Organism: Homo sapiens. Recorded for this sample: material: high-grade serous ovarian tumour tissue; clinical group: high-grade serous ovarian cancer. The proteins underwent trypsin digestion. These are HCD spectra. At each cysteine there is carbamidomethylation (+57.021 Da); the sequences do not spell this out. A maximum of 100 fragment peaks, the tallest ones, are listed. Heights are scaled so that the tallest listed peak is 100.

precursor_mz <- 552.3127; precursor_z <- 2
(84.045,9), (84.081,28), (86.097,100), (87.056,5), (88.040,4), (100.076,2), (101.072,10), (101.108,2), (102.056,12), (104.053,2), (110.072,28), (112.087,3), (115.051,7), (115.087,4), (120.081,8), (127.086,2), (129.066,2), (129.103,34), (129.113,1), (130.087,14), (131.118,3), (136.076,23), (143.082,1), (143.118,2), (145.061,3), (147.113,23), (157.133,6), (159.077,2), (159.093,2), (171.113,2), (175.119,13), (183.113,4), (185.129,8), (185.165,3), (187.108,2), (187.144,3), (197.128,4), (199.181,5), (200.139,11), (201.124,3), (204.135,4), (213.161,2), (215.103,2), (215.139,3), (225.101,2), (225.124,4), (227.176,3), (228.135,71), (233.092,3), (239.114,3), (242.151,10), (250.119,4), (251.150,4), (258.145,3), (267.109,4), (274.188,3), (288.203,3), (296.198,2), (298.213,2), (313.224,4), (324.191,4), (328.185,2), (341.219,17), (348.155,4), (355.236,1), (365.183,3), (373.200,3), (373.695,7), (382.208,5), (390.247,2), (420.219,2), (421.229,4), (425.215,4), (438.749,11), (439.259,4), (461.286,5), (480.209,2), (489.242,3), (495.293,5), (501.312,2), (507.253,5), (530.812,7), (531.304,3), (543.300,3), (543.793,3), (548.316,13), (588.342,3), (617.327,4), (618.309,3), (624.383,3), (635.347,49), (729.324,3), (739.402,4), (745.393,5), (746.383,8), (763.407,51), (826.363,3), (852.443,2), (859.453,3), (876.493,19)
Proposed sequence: [Carbamyl]-ALLQSSASRK
Estimated confidence: confident, 99%
Not ruled out: none
Theoretical neutral mass: 1102.6095 Da
Precursor error: +1.2 ppm
Share of listed intensity explained: 66%
From protein: Proliferation-associated protein 2G4 (PA2G4, Q9UQ80)
Residues: 356-365
Residues the ladder does not order: S8-R9
Matched peaks: 84.045 = Q-17 immonium; 84.081 = K-17 immonium; 86.097 = L/I immonium; 87.056 = a1; 101.072 = Q immonium; 101.108 = K immonium; 112.087 = R-17 immonium; 115.051 = b1; 129.103 = y1-18; 129.113 = R immonium; 130.087 = y1-17; 147.113 = y1; 159.077 = SA internal; 199.181 = LL-28 internal; 200.139 = a2; 227.176 = LL internal; 228.135 = b2; 242.151 = LQ internal; 313.224 = a3; 341.219 = b3; 355.236 = LLQ internal; 373.200 = y7-18^2; 373.695 = y7-17^2; 382.208 = y7^2; 390.247 = y3; 438.749 = y8^2; 461.286 = y4; 495.293 = y9^2; 543.793 = parent-17^2; 548.316 = y5; 635.347 = y6; 745.393 = y7-18; 746.383 = y7-17; 763.407 = y7; 876.493 = y8